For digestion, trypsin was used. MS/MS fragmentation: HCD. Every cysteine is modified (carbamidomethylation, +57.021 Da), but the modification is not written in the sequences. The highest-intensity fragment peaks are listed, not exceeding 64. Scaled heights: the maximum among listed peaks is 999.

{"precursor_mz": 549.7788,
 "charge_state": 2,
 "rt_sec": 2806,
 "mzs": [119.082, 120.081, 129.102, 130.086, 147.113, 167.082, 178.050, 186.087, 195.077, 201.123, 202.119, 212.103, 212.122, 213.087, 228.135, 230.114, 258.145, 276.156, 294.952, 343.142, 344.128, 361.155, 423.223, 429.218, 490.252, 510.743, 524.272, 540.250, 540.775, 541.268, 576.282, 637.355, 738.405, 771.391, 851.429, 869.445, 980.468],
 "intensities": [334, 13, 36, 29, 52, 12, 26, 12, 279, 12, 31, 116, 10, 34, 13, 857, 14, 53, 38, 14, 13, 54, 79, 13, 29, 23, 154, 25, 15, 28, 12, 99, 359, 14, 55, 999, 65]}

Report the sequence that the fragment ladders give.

Precursor (2+) at m/z 549.7788: neutral mass 1097.543 Da.

The y series goes from the C-terminus, and its starting value is water plus a proton (19.018):
y1 147.113: +128.095 = K
y2 276.156: +129.043 = a mass that would fit E
y3 423.223: +147.067 = F
y4 524.272: +101.049 = T
y5 637.355: +113.083 = L/I
y6 738.405: +101.050 = T
y7 869.445: +131.040 = M
MH+ minus the last y ion: 229.11 = tentatively Q + T, order unknown

The b ions, taken from the N-terminus, build up from a proton (1.007):
b2 230.114: +229.107 = tentatively Q + T, order unknown
b3 361.155: +131.041 = M

That gives [gap 229.107]MTLTF[gap 129.043]K; these steps do not settle the rest. Any L could be I.

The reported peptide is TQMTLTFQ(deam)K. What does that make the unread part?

229.107: TQ, 229.106 by calculation
129.043: Q(deam), 129.043 by calculation
Its calculated mass is 1097.543 Da, and the precursor gives 1097.543.

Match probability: 0.99
Matched peaks:
147.113  y1 +K
276.156  y2 +Q(deam)
423.223  y3 +F
524.272  y4 +T
637.355  y5 +L
738.405  y6 +T
869.445  y7 +M
230.114  b2 +TQ
361.155  b3 +M
129.102  y1-H2O
130.086  y1-NH3
258.145  y2-H2O
851.429  y7-H2O
980.468  y8-NH3
490.252  y8-H2O(2+)
212.103  b2-H2O
213.087  b2-NH3
343.142  b3-H2O
344.128  b3-NH3
202.119  a2
540.775  precursor-H2O(2+)
541.268  precursor-NH3(2+)
120.081  imm(F)